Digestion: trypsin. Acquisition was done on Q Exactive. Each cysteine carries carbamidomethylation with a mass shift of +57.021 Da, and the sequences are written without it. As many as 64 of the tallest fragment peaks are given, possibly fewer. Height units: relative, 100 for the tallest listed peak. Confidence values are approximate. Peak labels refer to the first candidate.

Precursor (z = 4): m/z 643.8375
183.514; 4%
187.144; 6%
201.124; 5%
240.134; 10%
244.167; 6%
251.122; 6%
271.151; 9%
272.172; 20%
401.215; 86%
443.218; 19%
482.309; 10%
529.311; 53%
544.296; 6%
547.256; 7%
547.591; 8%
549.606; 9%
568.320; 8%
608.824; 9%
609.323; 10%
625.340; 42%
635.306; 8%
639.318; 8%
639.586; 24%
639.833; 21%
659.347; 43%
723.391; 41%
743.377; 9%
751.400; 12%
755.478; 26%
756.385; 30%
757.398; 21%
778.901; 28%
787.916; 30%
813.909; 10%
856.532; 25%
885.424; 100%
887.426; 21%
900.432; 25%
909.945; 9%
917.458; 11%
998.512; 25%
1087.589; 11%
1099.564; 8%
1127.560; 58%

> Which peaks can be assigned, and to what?
| m/z | ion |
|---|---|
| 401.22 | y3 +PER |
| 529.31 | y4 +K |
| 755.48 | y6 +IL |
| 856.53 | y7 +T |
| 1087.59 | y9 +AC |
| 544.30 | y9 2+ |
| 608.82 | y10 2+ +E |
| 659.35 | y11 2+ +T |
| 723.39 | y12 2+ +K |
| 787.92 | y13 2+ +E |
| 271.15 | b2 +NR |
| 568.32 | b5 +PLS |
| 625.34 | b6 +G |
| 756.39 | b7 +M |
| 885.42 | b8 +E |
| 443.22 | b8 2+ |
| 998.51 | b9 +L |
| 1127.56 | b10 +E |
| 743.38 | b13 2+ +KTE |
| 778.90 | b14 2+ +A |
| 900.43 | b16-H2O 2+ |
| 1099.56 | a10 |
| 639.59 | prec-NH3 4+ |
| 201.12 | internal LS |
| 609.32 | y10 2+ 13C |
| 639.83 | prec-NH3 4+ 13C |
| 757.40 | b7 13C |

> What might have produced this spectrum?
1. NRPLSGMELEKTEACTILKPER (confidence 0.99)

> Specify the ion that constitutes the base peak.
The m/z 885.424 peak is b8, meaning the first 8 residues (NRPLSGME), charge 1+.

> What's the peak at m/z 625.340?
The peak at m/z 625.340 is b6: the first 6 residues (NRPLSG), charge 1+.